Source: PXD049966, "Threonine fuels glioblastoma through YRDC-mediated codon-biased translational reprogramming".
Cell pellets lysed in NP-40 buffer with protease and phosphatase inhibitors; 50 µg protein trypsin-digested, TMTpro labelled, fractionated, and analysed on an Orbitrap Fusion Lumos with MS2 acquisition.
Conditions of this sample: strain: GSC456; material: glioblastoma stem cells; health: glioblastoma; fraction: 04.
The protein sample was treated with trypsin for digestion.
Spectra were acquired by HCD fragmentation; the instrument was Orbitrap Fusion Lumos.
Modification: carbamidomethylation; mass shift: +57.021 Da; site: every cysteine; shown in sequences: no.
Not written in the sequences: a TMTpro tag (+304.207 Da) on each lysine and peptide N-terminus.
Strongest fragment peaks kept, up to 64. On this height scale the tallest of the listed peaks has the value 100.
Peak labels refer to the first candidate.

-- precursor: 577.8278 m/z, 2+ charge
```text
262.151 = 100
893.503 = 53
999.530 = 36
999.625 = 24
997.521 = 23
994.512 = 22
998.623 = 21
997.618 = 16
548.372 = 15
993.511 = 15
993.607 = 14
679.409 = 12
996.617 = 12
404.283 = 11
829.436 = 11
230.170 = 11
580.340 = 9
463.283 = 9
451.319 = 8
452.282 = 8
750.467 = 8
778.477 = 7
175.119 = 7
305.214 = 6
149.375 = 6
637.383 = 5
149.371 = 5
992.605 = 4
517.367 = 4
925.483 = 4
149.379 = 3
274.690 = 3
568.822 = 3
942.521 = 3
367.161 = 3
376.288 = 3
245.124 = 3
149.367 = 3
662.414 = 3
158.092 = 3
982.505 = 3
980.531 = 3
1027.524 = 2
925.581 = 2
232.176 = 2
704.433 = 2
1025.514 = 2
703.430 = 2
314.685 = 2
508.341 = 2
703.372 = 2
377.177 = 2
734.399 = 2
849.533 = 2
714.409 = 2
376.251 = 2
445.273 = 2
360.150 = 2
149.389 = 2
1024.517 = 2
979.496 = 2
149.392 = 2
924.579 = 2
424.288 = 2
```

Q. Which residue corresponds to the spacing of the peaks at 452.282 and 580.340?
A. Taking the difference yields 128.058, in agreement with glutamine (Q), residue mass 128.059.

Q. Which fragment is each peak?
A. 158.09 y1-NH3, 175.12 y1, 245.12 y2-NH3, 262.15 y2, 305.21 cleaved tag, 360.15 y3-NH3, 377.18 y3, 424.29 a1, 452.28 b1, 568.82 p-H2O²⁺, 580.34 b2, 679.41 b3, 703.37 y6, 778.48 b4, 893.50 b5, 980.53 b6

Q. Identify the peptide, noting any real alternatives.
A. {"FQVVDSR": "99%"}